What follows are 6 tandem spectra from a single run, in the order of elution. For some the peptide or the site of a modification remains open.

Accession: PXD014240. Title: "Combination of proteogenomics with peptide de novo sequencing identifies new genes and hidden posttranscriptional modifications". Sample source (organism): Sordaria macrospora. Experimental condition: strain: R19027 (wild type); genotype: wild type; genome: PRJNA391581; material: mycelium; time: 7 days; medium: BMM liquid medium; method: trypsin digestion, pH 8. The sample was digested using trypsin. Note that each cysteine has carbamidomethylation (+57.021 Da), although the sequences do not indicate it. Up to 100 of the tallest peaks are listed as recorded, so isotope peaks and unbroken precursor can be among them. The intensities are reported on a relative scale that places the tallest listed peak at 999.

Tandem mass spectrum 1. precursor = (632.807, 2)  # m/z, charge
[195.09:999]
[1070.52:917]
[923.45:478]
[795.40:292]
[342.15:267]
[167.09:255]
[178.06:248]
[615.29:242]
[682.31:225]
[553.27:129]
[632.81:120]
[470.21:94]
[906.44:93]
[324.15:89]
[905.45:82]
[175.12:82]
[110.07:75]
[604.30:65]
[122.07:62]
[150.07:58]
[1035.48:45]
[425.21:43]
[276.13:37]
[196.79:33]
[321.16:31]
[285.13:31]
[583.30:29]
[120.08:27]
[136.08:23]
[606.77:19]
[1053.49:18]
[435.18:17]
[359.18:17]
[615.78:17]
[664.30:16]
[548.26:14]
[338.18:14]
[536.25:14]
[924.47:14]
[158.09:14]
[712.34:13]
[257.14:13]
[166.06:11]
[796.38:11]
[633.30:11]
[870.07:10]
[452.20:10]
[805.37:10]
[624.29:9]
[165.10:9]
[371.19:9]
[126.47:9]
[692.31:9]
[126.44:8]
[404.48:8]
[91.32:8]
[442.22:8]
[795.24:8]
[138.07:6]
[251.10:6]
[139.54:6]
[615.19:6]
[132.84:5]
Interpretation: GHFQIEQSYR (99%)
Organism: Sordaria macrospora
Residues the ladder does not order: none
Identified fragments: 195.09: b2, 1070.52: y8, 923.45: y7, 795.40: y6, 342.15: b3, 167.09: a2, 682.31: y5, 553.27: y4, 632.81: parent^2+, 470.21: b4, 906.44: y7-NH3, 324.15: b3-H2O, 905.45: y7-H2O, 175.12: y1, 110.07: Imm-H, 604.30: y9^2+, 425.21: y3, 276.13: int. FQ, 321.16: y2-NH3, 285.13: int. HF, 583.30: b5, 120.08: Imm-F, 136.08: Imm-Y, 1053.49: y8-NH3, 664.30: y5-H2O, 338.18: y2, 536.25: y4-NH3, 158.09: y1-NH3, 712.34: b6, 257.14: int. HF-CO, 452.20: b4-H2O, 624.29: parent-NH3^2+, 371.19: int. QIE, 442.22: a4, 251.10: int. SY

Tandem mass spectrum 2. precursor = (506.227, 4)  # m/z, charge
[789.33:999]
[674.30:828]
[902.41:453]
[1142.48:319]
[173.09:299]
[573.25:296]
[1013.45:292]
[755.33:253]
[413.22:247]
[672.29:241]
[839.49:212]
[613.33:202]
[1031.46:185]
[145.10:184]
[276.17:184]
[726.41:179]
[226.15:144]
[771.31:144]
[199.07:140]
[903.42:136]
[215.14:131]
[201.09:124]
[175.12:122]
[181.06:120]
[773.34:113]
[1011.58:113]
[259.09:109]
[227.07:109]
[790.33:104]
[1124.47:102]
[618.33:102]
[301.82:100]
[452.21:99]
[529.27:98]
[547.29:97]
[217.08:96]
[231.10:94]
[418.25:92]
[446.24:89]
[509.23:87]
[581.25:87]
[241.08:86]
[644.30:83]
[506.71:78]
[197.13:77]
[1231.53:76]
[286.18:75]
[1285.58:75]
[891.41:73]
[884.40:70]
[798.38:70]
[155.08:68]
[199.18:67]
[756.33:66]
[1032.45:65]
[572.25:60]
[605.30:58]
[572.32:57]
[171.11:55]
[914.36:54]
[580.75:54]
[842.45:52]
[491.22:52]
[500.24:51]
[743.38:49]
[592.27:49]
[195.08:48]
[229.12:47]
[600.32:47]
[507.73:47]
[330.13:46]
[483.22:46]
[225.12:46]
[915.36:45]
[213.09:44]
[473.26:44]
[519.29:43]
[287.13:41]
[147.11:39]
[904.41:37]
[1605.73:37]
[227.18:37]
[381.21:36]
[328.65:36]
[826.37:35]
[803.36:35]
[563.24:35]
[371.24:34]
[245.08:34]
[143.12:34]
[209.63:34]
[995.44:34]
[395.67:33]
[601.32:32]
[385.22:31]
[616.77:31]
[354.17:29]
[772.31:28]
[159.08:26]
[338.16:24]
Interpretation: EDPKGYTAEELDTCHTR (99%)
Organism: Sordaria macrospora
Residues the ladder does not order: E1-D2, P3-T7
Identified fragments: 789.33: y6, 674.30: y5, 902.41: y7, 1142.48: y9-H2O, 573.25: y4, 1013.45: y8-H2O, 413.22: y3, 672.29: b6-H2O, 1031.46: y8, 276.17: y2, 226.15: int. PK, 201.09: int. AE, 175.12: y1, 773.34: b7-H2O, 259.09: int. EE, 227.07: b2-H2O, 790.33: y6 M+1, 618.33: int. PKGYTA, 452.21: b4-H2O, 547.29: int. PKGYT, 217.08: a2, 231.10: int. EE-CO, 446.24: int. PKGY, 509.23: b5-H2O, 241.08: int. EE-H2O, 1231.53: y10, 884.40: y7-H2O, 580.75: y9^2+, 229.12: int. LD, 330.13: int. AEE, 213.09: int. DP, 287.13: y4^2+, 328.65: y5-H2O^2+, 245.08: b2
Looks chimeric with: TALLLDHTK [z=2] - 147.11: y1, 173.09: b2, 286.18: b3, 385.22: y3, 500.24: y4, 613.33: y5, 726.41: y6, 839.49: y7

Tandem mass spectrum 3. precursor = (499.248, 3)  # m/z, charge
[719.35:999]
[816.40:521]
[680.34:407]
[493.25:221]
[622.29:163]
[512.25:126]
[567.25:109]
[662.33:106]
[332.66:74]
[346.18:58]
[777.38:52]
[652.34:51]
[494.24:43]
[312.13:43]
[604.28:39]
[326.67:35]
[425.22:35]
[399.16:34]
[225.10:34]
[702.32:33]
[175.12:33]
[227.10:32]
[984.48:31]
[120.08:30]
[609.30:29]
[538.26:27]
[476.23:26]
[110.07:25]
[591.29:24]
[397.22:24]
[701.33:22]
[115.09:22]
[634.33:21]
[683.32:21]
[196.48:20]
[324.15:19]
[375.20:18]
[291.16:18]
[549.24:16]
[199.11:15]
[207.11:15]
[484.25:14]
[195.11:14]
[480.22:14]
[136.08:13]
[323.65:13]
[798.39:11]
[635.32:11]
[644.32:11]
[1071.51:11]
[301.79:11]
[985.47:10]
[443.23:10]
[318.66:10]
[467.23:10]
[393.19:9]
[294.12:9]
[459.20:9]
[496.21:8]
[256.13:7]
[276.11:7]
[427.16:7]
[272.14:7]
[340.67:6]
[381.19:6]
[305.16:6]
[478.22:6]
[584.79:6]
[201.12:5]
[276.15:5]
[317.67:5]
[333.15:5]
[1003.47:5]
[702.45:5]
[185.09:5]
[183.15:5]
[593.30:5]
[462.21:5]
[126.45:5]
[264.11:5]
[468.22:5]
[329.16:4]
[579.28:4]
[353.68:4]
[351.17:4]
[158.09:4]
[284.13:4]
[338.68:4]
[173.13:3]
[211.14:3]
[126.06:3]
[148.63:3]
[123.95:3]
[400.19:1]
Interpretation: ISSHSPAPPEFGNR (99%)
Organism: Sordaria macrospora
Residues the ladder does not order: I1-S2, S3-H4, G12-N13
Identified fragments: 719.35: y6, 816.40: y7, 680.34: b7, 493.25: y4, 622.29: y5, 512.25: b5, 662.33: b7-H2O, 346.18: y3, 777.38: b8, 652.34: a7, 312.13: int. SSH, 425.22: b4, 399.16: int. SSHS, 225.10: int. SH, 702.32: y6-NH3, 175.12: y1, 227.10: int. PE, 984.48: y9, 120.08: Imm-F, 609.30: b6, 476.23: y4-NH3, 110.07: Imm-H, 591.29: b6-H2O, 397.22: a4, 701.33: y6-H2O, 324.15: int. PPE, 199.11: int. PE-CO, 484.25: a5, 195.11: int. PP, 798.39: y7-H2O, 1071.51: y10, 985.47: b10-H2O, 393.19: int. HSPA, 294.12: int. SSH-H2O, 256.13: int. SPA, 272.14: y2-NH3, 340.67: b7^2+, 305.16: b6^2+, 201.12: b2, 185.09: int. SP, 329.16: y3-NH3, 351.17: y6-H2O^2+, 158.09: y1-NH3, 173.13: a2, 400.19: y7-NH3^2+

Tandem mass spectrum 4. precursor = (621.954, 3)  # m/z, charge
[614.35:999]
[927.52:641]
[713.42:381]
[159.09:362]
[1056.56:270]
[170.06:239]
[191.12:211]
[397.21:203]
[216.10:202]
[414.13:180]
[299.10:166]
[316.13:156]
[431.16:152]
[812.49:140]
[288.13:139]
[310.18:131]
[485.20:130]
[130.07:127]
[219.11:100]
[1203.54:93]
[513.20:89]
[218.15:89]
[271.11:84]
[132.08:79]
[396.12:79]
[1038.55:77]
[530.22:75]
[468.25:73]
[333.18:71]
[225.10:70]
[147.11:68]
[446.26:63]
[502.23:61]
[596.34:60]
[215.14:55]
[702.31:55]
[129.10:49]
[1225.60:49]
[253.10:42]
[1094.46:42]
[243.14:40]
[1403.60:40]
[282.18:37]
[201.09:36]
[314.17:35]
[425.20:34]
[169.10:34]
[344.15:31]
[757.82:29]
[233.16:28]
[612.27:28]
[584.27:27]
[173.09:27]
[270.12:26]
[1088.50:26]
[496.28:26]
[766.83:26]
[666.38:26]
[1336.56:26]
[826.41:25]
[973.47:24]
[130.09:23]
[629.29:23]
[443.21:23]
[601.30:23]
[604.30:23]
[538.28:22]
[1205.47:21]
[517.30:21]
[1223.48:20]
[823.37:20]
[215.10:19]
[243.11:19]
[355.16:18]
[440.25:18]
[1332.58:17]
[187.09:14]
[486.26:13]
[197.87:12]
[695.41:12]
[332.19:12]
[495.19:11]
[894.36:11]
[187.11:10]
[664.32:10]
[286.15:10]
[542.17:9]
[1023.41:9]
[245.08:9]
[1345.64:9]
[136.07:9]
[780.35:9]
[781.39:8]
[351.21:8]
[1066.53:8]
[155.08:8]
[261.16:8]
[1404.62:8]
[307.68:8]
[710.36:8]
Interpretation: AFLEAEDDFCKLDYK (90%)
Organism: Sordaria macrospora
Residues the ladder does not order: A1-F2
Identified fragments: 191.12: a2, 310.18: y2, 219.11: b2, 1203.54: y9, 147.11: y1, 702.31: y11^2+, 129.10: y1-H2O, 1403.60: y11, 425.20: y3, 757.82: y12-H2O^2+, 1088.50: y8, 766.83: y12^2+, 666.38: y5, 826.41: y6, 973.47: y7, 130.09: y1-NH3, 538.28: y4, 823.37: y13^2+, 1332.58: y10, 332.19: b3, 136.07: Imm-Y
Looks chimeric with: WEDVVPALDAK [z=2] - 218.15: y2, 316.13: b2, 333.18: y3, 431.16: b3, 446.26: y4, 530.22: b4, 614.35: y6, 629.29: b5, 713.42: y7, 812.49: y8, 927.52: y9, 1056.56: y10

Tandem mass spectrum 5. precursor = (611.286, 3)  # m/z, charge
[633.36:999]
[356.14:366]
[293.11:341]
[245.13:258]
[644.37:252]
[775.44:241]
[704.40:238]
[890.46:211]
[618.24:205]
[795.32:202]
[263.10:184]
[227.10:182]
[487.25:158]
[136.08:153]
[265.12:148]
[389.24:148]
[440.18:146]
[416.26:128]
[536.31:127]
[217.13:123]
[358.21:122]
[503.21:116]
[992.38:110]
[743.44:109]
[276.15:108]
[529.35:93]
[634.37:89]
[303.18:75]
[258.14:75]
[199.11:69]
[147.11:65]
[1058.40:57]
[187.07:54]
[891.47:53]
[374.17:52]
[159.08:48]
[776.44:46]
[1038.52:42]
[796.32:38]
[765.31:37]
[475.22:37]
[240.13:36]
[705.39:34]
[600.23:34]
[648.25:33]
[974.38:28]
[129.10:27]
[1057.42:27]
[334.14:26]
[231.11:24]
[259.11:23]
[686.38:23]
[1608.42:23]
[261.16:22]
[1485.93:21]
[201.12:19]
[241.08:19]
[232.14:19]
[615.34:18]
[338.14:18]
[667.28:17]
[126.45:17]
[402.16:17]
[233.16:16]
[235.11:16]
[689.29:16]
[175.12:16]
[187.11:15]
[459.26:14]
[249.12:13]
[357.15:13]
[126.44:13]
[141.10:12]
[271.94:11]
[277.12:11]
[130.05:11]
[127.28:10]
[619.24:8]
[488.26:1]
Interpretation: YEFPEEFDAAPFLEK (99%)
Organism: Sordaria macrospora
Residues the ladder does not order: Y1-E2, P4-E6
Identified fragments: 633.36: y5, 356.14: int. PEE, 293.11: b2, 245.13: int. FP, 775.44: y7, 704.40: y6, 890.46: y8, 618.24: int. PEEFD, 795.32: b6, 263.10: int. FD, 227.10: int. PE, 487.25: int. PFLE, 136.08: Imm-Y, 265.12: a2, 389.24: y3, 440.18: b3, 536.31: y4, 217.13: int. FP-CO, 358.21: int. PFL, 503.21: int. EFPE, 276.15: y2, 634.37: y5 M+1, 258.14: y2-H2O, 199.11: int. PE-CO, 147.11: y1, 187.07: int. DA, 891.47: y8 M+1, 374.17: int. EFP, 159.08: int. DA-CO, 776.44: y7 M+1, 240.13: int. AAP, 705.39: y6 M+1, 129.10: y1-H2O, 1057.42: b8, 334.14: int. FDA, 259.11: int. EF-H2O, 686.38: y6-H2O, 261.16: int. FL, 615.34: y5-H2O, 338.14: int. PEE-H2O, 233.16: int. FL-CO, 235.11: int. FD-CO, 249.12: int. EF-CO, 357.15: int. PEE M+1, 277.12: int. EF, 619.24: int. PEEFD M+1, 488.26: int. PFLE M+1
Looks chimeric with: VDLM(ox)DEGTDVVDILAGR [z=3] - 175.12: y1, 232.14: y2, 303.18: y3, 416.26: y4, 529.35: y5, 644.37: y6, 743.44: y7

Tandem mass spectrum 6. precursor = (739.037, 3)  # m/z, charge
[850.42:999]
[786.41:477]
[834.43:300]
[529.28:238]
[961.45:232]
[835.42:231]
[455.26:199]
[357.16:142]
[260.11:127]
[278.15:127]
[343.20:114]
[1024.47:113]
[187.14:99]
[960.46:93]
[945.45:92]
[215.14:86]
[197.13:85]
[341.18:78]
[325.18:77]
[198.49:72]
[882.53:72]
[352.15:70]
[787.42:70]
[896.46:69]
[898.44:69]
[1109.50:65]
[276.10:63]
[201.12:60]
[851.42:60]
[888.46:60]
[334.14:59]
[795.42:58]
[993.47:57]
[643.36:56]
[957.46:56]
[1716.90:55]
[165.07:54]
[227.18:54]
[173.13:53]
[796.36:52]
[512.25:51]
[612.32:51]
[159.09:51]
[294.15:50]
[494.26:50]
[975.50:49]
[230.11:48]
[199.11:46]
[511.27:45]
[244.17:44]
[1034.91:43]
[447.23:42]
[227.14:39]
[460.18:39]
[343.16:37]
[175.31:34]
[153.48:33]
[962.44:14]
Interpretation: LTQWLTYSLMQPMQSIM(ox)K (70%) / LTQWLTYSLMQPM(ox)QSIMK (20%)
Localization is not certain.
Organism: Sordaria macrospora
Identified fragments for the first candidate: 850.42: y7, 786.41: y7-CH4SO, 529.28: b4, 961.45: y8-NH3, 835.42: y14-NH3^2+, 357.16: int. MQP, 260.11: int. MQ, 343.20: b3, 187.14: a2, 960.46: y8-H2O, 215.14: b2, 197.13: b2-H2O, 325.18: b3-H2O, 787.42: y7-CH4SO M+1, 1109.50: y9, 201.12: int. SL, 851.42: y7 M+1, 888.46: b7-H2O, 173.13: int. SL-CO, 512.25: b4-NH3, 159.09: Imm-W, 294.15: y2, 494.26: y4, 975.50: b8-H2O, 230.11: int. TQ, 511.27: b4-H2O, 962.44: y8-NH3 M+1